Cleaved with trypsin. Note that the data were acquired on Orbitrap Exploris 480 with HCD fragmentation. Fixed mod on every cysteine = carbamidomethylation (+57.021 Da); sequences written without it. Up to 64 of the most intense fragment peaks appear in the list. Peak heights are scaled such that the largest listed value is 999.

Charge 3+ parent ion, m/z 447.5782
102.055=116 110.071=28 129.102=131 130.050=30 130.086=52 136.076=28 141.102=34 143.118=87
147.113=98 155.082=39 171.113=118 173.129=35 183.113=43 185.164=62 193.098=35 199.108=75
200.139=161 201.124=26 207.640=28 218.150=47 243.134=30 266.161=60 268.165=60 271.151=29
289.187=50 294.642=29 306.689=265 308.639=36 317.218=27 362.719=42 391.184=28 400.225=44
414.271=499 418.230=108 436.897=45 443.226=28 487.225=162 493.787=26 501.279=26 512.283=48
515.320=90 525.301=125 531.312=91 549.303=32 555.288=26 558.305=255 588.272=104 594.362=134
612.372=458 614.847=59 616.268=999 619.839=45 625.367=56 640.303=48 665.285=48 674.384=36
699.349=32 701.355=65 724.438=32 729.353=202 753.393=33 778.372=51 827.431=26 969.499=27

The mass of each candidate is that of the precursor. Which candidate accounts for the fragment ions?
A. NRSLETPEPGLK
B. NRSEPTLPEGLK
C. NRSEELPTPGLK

Option C.

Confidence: high, 99%
Fragment annotation:
  102.055 imm. E
  129.102 y(1)-H2O
  130.086 y(1)-NH3
  143.118 internal-GL-CO
  147.113 y(1)
  155.082 internal-PG
  171.113 internal-GL
  199.108 internal-PT
  207.640 y(4) 2+
  243.134 internal-EL
  268.165 internal-PGL
  271.151 b(2)
  306.689 y(6) 2+
  308.639 b(5) 2+
  317.218 y(3)
  414.271 y(4)
  487.225 b(4)
  515.320 y(5)
  588.272 a(5)
  594.362 y(6)-H2O
  612.372 y(6)
  616.268 b(5)
  701.355 a(6)
  729.353 b(6)